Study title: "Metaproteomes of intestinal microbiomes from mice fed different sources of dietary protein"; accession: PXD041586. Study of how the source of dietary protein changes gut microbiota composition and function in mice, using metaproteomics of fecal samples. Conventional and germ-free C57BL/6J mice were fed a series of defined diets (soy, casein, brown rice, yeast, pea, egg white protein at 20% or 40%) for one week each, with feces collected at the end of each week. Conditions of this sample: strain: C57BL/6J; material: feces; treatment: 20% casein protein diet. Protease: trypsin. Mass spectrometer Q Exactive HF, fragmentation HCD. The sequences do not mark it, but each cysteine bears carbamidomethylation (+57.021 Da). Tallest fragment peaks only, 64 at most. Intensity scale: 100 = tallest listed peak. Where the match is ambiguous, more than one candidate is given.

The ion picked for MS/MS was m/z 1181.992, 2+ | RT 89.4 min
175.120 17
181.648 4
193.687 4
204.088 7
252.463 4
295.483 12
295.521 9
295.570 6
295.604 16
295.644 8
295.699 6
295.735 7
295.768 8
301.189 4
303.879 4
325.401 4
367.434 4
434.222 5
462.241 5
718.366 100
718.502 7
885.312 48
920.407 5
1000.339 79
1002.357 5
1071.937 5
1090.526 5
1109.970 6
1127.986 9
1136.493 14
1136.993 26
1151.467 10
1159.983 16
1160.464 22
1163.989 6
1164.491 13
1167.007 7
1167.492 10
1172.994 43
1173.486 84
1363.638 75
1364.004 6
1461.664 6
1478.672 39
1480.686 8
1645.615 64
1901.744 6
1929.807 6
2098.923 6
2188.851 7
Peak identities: y1 = 175.120 | y3 = 434.222 | y6 = 718.366 | y10 = 1090.526 | y12 = 1363.638 | y13 = 1478.672 | y19²⁺ = 1109.970 | b8 = 885.312 | b9 = 1000.339 | b15 = 1645.615 | b18 = 1929.807 | b20 = 2188.851 | y13-NH3 = 1461.664 | parent-H2O²⁺ = 1172.994 | parent-NH3²⁺ = 1173.486
Possible peptides:
  GSWGTVCDDSWGISDANVVCR plus a sodium ion in place of a proton (+21.982 Da), site not determined	40%
  none of these	60%
Measured neutral mass: 2361.969 Da